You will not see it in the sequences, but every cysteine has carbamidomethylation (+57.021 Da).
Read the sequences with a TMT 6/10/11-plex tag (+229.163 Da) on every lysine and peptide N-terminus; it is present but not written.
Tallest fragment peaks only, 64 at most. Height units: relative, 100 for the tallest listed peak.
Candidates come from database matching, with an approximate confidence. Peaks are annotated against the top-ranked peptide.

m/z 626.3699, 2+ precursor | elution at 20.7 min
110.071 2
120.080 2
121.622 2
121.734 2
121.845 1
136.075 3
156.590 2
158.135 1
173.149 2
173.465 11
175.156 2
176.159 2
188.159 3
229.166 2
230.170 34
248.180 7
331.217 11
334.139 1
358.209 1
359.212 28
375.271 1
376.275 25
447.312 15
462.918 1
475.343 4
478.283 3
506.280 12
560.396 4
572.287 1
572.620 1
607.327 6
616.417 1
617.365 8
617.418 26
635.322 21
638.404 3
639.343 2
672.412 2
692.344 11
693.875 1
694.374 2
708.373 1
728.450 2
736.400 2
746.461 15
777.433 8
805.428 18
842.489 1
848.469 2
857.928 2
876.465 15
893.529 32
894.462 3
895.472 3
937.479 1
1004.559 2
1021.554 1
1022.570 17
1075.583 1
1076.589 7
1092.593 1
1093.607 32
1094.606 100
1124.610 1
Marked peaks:
120.080 → imm. F
230.170 → cleaved tag
331.217 → a1
334.139 → int FEG
359.212 → b1
376.275 → y1
447.312 → y2
478.283 → a2
506.280 → b2
560.396 → y3
607.327 → a3
617.365 → p-H2O^2
617.418 → y4
635.322 → b3
692.344 → b4
728.450 → y5-H2O
746.461 → y5
777.433 → a5
805.428 → b5
848.469 → a6
876.465 → b6
893.529 → y6
Shortlist:
* EFEGLAK (99%)
Mods: only the fixed ones | Chemical formula: C52[13C]8H96N10[15N]2O16 | Monoisotopic mass: 1250.7276 Da | Precursor error: -1.9 ppm | Bond coverage: 6 of 6 | From protein: Heat shock protein hsp90-like protein (CTHT_0068330, G0SH15) | Location: 547-553 | Measured neutral mass: 1250.725 Da | Order not shown by the fragments: none

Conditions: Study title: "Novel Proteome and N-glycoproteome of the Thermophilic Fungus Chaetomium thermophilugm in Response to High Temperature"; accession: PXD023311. The sample was taken from Thermochaetoides thermophila. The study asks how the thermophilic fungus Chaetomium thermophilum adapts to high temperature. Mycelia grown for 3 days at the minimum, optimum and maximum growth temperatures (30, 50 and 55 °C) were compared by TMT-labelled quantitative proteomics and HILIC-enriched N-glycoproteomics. The sample: strain: CGMCC 3.17990; material: mycelium; medium: CCM medium; time: 3 days growth; temperature: 30, 50 and 55 °C mixed in one TMT set; fraction: 15. Proteins were subjected to digestion with trypsin. The spectra come from Q Exactive Plus, and fragmentation was by HCD.